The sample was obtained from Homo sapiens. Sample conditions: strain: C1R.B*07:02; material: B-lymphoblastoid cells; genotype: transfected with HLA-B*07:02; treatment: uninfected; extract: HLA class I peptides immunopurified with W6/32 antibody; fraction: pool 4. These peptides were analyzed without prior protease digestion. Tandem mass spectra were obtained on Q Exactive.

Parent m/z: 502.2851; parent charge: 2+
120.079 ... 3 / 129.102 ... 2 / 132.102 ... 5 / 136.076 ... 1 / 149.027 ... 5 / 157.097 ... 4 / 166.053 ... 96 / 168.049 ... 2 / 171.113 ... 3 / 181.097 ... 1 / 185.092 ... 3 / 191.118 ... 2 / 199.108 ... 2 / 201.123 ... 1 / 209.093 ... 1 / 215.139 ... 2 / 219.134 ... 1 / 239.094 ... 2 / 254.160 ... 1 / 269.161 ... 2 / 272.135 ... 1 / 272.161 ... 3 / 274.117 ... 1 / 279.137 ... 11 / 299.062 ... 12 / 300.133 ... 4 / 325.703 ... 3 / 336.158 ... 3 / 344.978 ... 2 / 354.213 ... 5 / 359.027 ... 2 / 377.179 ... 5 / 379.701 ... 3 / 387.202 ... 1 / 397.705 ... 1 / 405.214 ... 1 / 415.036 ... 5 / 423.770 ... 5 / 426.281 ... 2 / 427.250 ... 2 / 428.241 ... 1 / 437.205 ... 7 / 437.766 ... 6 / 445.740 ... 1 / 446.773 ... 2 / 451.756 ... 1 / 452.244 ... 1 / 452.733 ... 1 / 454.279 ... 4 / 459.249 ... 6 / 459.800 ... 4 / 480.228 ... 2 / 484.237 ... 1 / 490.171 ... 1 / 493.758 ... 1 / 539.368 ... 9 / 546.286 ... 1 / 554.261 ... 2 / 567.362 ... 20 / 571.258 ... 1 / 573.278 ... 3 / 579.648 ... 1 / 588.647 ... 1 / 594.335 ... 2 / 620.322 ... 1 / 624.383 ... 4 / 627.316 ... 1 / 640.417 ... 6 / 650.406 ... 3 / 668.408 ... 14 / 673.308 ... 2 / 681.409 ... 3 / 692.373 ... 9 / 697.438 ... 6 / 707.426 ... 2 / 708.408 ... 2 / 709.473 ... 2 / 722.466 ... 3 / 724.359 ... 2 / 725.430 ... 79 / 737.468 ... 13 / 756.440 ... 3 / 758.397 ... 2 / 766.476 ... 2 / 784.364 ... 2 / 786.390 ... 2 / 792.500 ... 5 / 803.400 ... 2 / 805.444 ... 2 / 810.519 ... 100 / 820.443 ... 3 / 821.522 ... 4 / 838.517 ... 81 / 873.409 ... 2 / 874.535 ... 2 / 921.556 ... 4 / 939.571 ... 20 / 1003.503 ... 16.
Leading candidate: RPSLITGIM(+15.99)
Confidence: 99%
Not ruled out: n/a
Modifications: oxidation on M9 | Elemental formula: C43H78N12O13S | Theoretical neutral mass: 1002.5532 Da | Bonds covered: 6 of 8 | Source protein: Glutathione S-transferase kappa 1 (GSTK1, Q9Y2Q3) | Position in protein: 40-48
Labelled peaks: 810.519 (a8), 166.053 (y1), 838.517 (b8), 725.430 (b7), 567.362 (b5), 668.408 (b6), 279.137 (y2), 539.368 (a5), 437.205 (y4), 697.438 (a7), 640.417 (a6), 354.213 (b7-H2O^2+), 454.279 (b4), 157.097 (PS-CO internal), 171.113 (GI internal), 272.161 (y3-CH4SO), 185.092 (PS internal), 336.158 (y3), 650.406 (b6-H2O), 325.703 (b6-H2O^2+), 708.408 (b7-NH3), 215.139 (y2-CH4SO), 426.281 (a4), 707.426 (b7-H2O), 254.160 (b2), 201.123 (SL internal)